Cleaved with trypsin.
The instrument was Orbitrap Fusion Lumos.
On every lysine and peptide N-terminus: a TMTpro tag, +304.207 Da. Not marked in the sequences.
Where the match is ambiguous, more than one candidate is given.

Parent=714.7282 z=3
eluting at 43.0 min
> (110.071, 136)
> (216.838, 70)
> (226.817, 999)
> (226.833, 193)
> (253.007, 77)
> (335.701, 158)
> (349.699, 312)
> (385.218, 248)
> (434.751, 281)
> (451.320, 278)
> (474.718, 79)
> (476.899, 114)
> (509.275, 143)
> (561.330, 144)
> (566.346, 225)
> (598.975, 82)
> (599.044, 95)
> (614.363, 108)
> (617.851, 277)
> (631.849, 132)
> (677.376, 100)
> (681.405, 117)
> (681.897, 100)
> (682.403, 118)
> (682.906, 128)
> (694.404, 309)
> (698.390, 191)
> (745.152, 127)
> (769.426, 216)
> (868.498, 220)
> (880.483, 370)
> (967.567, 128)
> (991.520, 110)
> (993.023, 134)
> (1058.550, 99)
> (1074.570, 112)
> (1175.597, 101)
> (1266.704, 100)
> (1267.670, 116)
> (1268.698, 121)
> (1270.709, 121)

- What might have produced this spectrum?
  QQHAVVTGHWQDK [0.99]

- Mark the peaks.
  y4 = 880.48 | b3^2 = 349.70 | y3 = 694.40 | b5^2 = 434.75 | y1 = 451.32 | b4^2 = 385.22 | y2 = 566.35 | b5 = 868.50 | b4 = 769.43 | b3 = 698.39 | b2 = 561.33 | y5^2 = 509.28 | imm H = 110.07 | b9^2 = 631.85 | b6 = 967.57 | y6 = 1074.57 | y3-17 = 677.38

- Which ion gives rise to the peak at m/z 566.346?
  m/z 566.346: y2, the last 2 residues (DK), charge 1+.

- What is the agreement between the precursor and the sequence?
  The theoretical m/z is 714.7282, which gives an error of 0.0 ppm.

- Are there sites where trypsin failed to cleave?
  Missed cleavages: none.

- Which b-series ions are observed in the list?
  b2, b3, b4, b5, b6 and b9.